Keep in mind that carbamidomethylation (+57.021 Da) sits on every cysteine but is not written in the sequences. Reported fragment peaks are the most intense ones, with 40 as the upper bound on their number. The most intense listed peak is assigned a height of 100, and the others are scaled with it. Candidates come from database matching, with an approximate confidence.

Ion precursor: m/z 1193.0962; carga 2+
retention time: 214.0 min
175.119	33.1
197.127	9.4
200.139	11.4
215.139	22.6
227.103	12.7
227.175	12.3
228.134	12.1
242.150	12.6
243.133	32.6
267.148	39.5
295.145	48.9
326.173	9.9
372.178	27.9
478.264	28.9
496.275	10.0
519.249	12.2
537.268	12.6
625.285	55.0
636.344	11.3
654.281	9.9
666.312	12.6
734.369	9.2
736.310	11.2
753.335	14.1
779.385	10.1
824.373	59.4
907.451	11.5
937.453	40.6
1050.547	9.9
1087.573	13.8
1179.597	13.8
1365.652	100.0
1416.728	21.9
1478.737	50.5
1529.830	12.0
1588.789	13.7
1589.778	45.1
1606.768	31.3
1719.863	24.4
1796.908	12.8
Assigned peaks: internal LE-CO at 215.139 | internal LL at 227.175 | internal IQ at 242.150 | internal LE at 243.133 | a2 at 267.148 | b2 at 295.145 | b4 at 537.268 | y5 at 625.285 | b5 at 666.312 | y6-NH3 at 736.310 | y6 at 753.335 | b6 at 779.385 | y7 at 824.373 | b7 at 907.451 | y8 at 937.453 | y9 at 1050.547 | y10 at 1179.597 | y12 at 1365.652 | y13 at 1478.737 | y14-H2O at 1588.789 | y14-NH3 at 1589.778 | y14 at 1606.768 | y15 at 1719.863
Match: FFLEEIQLGEELLAQGEYEK, 99%
Precursor error: -0.4 ppm; Cleavages seen: 12 of 19; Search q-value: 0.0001

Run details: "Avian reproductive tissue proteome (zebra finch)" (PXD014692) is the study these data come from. Organism(s): Taeniopygia guttata. Sample conditions: run type: fraction series; extract: RIPA buffer protein extract, SDS-PAGE in-gel tryptic digest. Proteins were digested with trypsin. The instrument in this experiment was Q Exactive; ions were fragmented by HCD.